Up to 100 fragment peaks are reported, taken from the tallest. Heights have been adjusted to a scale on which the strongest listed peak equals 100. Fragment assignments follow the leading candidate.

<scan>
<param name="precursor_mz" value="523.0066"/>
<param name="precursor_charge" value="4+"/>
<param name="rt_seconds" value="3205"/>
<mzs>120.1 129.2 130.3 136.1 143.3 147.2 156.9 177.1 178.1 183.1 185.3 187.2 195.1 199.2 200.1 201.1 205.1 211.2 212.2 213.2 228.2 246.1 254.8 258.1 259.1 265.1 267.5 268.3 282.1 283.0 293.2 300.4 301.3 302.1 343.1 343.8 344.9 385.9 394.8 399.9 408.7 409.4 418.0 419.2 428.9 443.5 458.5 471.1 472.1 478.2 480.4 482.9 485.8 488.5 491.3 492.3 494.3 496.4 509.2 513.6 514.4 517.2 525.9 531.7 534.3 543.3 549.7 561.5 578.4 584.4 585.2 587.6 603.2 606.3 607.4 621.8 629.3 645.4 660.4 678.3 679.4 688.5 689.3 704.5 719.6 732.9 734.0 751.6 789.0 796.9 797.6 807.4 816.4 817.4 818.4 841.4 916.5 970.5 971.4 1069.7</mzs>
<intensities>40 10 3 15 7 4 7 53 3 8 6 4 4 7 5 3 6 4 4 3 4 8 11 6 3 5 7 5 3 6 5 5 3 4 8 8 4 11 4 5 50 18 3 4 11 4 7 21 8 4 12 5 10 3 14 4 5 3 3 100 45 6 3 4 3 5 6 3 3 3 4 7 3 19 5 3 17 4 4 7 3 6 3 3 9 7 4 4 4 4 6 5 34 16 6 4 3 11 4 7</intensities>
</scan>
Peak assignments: 147.2 = y1+, 491.3 = y4+, 246.1 = y4++, 606.3 = y5+, 719.6 = y6+, 816.4 = y7+, 408.7 = y7++, 629.3 = y16+++, 205.1 = b2+, 916.5 = b8+, 129.2 = y1-H2O+, 177.1 = a2+, 120.1 = F immonium, 136.1 = Y immonium, 492.3 = y4+ M+1, 817.4 = y7+ M+1
Assignment: GFYEKGSFEEVPLDGMRK
Match probability: 0.99
Theoretical neutral mass: 2087.9986 Da | Precursor mass error: -0.6 ppm | Cleavages seen: 7 of 17 | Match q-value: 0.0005 | Order not fixed by the main ion series: G1-F2, Y3-F8, E9-V11, G15-R17

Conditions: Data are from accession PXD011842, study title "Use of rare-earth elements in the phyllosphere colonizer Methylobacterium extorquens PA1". This sample is of Methylorubrum extorquens PA1 origin. Conditions of this sample: strain: PA1; material: bacterial cells; setting: in planta (Arabidopsis thaliana phyllosphere). The protein sample was treated with trypsin for digestion. Fragmentation: HCD; instrument: Orbitrap Fusion. Fragment tolerance: 0.5 m/z.